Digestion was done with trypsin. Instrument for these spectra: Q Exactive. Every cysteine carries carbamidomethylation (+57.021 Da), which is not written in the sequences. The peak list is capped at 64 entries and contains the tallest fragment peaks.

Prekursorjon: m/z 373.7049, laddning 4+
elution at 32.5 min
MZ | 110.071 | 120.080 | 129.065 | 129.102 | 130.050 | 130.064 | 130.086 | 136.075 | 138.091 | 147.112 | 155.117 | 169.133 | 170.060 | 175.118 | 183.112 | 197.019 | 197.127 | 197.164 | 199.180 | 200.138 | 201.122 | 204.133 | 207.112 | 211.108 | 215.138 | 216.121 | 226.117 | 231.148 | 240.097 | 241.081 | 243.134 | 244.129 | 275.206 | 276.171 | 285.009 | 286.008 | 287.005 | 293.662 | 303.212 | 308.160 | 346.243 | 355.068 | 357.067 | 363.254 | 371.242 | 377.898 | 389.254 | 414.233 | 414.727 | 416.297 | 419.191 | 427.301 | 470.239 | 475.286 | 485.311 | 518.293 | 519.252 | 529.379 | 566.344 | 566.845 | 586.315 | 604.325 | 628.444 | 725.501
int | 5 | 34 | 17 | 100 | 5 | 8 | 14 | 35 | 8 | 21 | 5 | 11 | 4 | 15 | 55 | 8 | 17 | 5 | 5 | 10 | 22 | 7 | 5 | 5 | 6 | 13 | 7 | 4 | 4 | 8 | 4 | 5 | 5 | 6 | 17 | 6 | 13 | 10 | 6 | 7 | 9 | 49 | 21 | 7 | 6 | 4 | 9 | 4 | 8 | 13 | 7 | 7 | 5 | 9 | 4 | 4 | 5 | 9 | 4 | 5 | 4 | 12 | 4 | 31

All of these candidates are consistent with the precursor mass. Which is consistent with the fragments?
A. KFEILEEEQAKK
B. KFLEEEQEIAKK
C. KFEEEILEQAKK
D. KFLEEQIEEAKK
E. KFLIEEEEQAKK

KFLEEQIEEAKK (D). For the b and y ions, the match counts are 5 for A, 6 for B, 4 for C, 8 for D and 5 for E.

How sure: confident
Ion assignments: 120.080 imm. F, 129.102 y1-H2O, 130.086 y1-NH3, 147.112 y1, 275.206 y2, 276.171 b2, 293.662 y5-H2O²⁺, 346.243 y3, 371.242 b3-H2O, 389.254 b3, 414.233 y7-H2O²⁺, 414.727 y7-NH3²⁺, 475.286 y4, 518.293 b4, 586.315 y5-H2O, 604.325 y5
Likely also present: EVGAYDKPVLLKR, charge 4, m/z 372.72; its peaks: 175.118 y1, 303.212 y2, 416.297 y3, 529.379 y4, 628.444 y5, 725.501 y6